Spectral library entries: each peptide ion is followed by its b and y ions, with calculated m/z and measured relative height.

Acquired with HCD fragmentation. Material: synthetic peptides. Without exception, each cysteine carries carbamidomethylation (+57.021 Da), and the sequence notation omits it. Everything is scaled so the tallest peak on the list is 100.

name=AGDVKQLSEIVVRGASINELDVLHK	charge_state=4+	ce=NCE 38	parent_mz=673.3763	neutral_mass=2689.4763
129.066 | 10 b2 / 147.113 | 26 y1 /
242.150 | 11 y6^3 / 244.093 | 71 b3 /
284.172 | 92 y2 / 306.179 | 5 y5^2 /
343.161 | 25 b4 / 362.721 | 6 y6^2 /
397.256 | 37 y3 / 400.219 | 7 b8^2 /
471.256 | 19 b5 / 484.264 | 5 y8^2 /
496.324 | 33 y4 / 599.315 | 45 b6 /
611.351 | 100 y5 / 698.401 | 17 b13^2 /
712.399 | 25 b7 / 724.435 | 44 y6 /
762.431 | 17 b15^2 / 775.936 | 6 y14^2 /
799.431 | 15 b8 / 805.947 | 53 b16^2 /
825.470 | 14 y15^2 / 853.478 | 28 y7 /
862.489 | 14 b17^2 / 919.510 | 19 b18^2 /
928.473 | 28 b9 / 946.534 | 5 y17^2 /
967.521 | 21 y8 / 984.031 | 6 b19^2 /
1041.557 | 9 b10 / 1110.621 | 6 y20^2 /
1140.626 | 9 b11 / 1239.694 | 10 b12

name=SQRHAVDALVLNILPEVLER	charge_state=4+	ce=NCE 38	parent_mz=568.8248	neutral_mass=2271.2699
175.119 | 15 y1 / 304.162 | 2 y2 /
340.185 | 3 b6^2 / 371.708 | 15 y6^2 /
397.699 | 9 b7^2 / 417.246 | 4 y3 /
428.250 | 2 y7^2 / 433.217 | 57 b8^2 /
489.759 | 80 b9^2 / 516.314 | 17 y4 /
539.294 | 65 b10^2 / 595.836 | 16 b11^2 /
645.357 | 9 y5 / 652.857 | 22 b12^2 /
679.363 | 3 b6 / 709.399 | 8 b13^2 /
742.409 | 100 y6 / 855.493 | 6 y7 /
865.427 | 7 b8 / 978.512 | 13 b9 /
1077.580 | 8 b10

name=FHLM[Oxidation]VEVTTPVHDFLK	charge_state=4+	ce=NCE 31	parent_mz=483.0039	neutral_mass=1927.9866
147.113 | 59 y1 / 285.135 | 16 b2 /
398.219 | 44 b3 / 428.240 | 84 y7^2 /
478.764 | 59 y8^2 / 545.254 | 76 b4 /
644.323 | 29 b5 / 773.365 | 19 b6 /
855.472 | 100 y7 / 872.433 | 11 b7 /
956.520 | 16 y8

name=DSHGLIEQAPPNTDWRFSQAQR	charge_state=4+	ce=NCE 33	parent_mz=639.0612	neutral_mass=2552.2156
175.119 | 8 y1 / 298.163 | 5 y7^3 /
303.178 | 1 y2 / 312.161 | 1 b6^2 /
340.125 | 3 b3 / 374.215 | 1 y3 /
376.682 | 6 b7^2 / 397.147 | 11 b4 /
440.712 | 5 b8^2 / 476.230 | 4 b9^2 /
502.580 | 8 y12^3 / 510.231 | 24 b5 /
534.931 | 63 y13^3 / 539.781 | 49 y8^2 /
589.305 | 2 y5 / 597.294 | 2 y9^2 /
623.315 | 24 b6 / 630.304 | 2 b12^2 /
647.818 | 4 y10^2 / 704.839 | 9 y11^2 /
736.374 | 4 y6 / 752.357 | 20 b7 /
753.366 | 79 y12^2 / 784.393 | 2 y20^3 /
801.892 | 100 y13^2 / 837.411 | 15 y14^2 /
880.416 | 15 b8 / 901.440 | 2 y15^2 /
951.453 | 12 b9 / 1078.554 | 3 y8

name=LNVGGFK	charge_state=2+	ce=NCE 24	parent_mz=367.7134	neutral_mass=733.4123
147.113 | 16 y1 / 228.134 | 69 b2 /
294.181 | 8 y2 / 327.203 | 5 b3 /
351.203 | 14 y3 / 408.224 | 71 y4 /
507.293 | 100 y5 / 621.336 | 100 y6

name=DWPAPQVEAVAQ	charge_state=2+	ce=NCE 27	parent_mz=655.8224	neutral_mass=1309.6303
147.076 | 92 y1 / 218.114 | 100 y2 /
302.114 | 47 b2 / 317.182 | 8 y3 /
388.219 | 11 y4 / 399.166 | 15 b3 /
470.203 | 11 b4 / 517.262 | 10 y5 /
616.330 | 3 y6 / 794.383 | 8 b7 /
841.441 | 22 y8 / 912.479 | 3 y9 /
923.426 | 7 b8 / 994.463 | 13 b9 /
1009.531 | 17 y10 / 1093.531 | 18 b10 /
1164.568 | 9 b11

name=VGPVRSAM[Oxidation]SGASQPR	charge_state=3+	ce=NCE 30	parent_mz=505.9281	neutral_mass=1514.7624
157.097 | 10 b2 / 175.119 | 1 y1 /
244.135 | 1 y4^2 / 254.150 | 1 b3 /
272.172 | 7 y2 / 351.680 | 1 y7^2 /
400.230 | 3 y3 / 407.716 | 1 b8^2 /
425.198 | 1 y8^2 / 479.742 | 1 b10^2 /
487.262 | 21 y4 / 558.299 | 13 y5 /
582.283 | 8 y11^2 / 596.352 | 1 b6 /
615.321 | 13 y6 / 631.817 | 13 y12^2 /
667.389 | 3 b7 / 671.333 | 5 b14^2 /
680.344 | 52 y13^2 / 702.353 | 23 y7 /
708.854 | 100 y14^2 / 814.424 | 1 b8

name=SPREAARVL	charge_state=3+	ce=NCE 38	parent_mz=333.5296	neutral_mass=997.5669
132.102 | 26 y1 / 171.100 | 3 b3^2 /
231.170 | 18 y2 / 235.622 | 2 b4^2 /
271.140 | 1 b5^2 / 341.193 | 100 b3 /
384.709 | 7 b7^2 / 387.271 | 33 y3 /
407.748 | 42 y7^2 / 456.275 | 64 y8^2 /
458.309 | 84 y4 / 470.236 | 11 b4 /
529.346 | 56 y5 / 541.273 | 3 b5 /
612.310 | 4 b6 / 658.388 | 55 y6

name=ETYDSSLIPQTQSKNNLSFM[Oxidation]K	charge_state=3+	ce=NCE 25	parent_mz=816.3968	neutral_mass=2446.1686
147.113 | 3 y1 / 231.098 | 12 b2 /
294.148 | 2 y2 / 528.249 | 3 y4 /
721.359 | 4 y12^2 / 769.885 | 100 y13^2 /
826.427 | 33 y14^2 / 882.969 | 10 y15^2 /
909.420 | 2 b8 / 926.485 | 15 y16^2 /
970.001 | 14 y17^2 / 1027.515 | 13 y18^2 /
1077.521 | 3 b19^2 / 1109.046 | 13 y19^2 /
1538.763 | 6 y13

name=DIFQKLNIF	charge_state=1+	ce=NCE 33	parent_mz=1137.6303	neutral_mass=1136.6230
166.086 | 5 y1 / 229.118 | 54 b2 /
279.170 | 3 y2 / 376.187 | 54 b3 /
393.213 | 23 y3 / 504.245 | 33 b4 /
632.340 | 18 b5 / 634.392 | 30 y5 /
745.424 | 100 b6 / 762.451 | 5 y6 /
859.467 | 42 b7 / 909.519 | 5 y7 /
972.551 | 23 b8

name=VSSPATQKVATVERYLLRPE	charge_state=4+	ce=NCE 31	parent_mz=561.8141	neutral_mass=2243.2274
148.060 | 3 y1 / 187.108 | 13 b2 /
245.113 | 4 y2 / 473.777 | 2 y7^2 /
514.298 | 1 y4 / 525.307 | 1 y13^3 /
538.298 | 2 y8^2 / 587.833 | 2 y9^2 /
601.676 | 12 y15^3 / 615.347 | 1 b17^3 /
625.355 | 12 y16^3 / 627.382 | 1 y5 /
638.356 | 7 y10^2 / 657.706 | 100 y17^3 /
667.381 | 1 b18^3 / 673.875 | 18 y11^2 /
686.716 | 82 y18^3 / 699.732 | 1 b19^3 /
715.727 | 81 y19^3 / 723.409 | 16 y12^2 /
787.457 | 11 y13^2 / 790.446 | 1 y6 /
851.486 | 8 y14^2 / 902.010 | 10 y15^2 /
937.528 | 6 y16^2 / 986.055 | 6 y17^2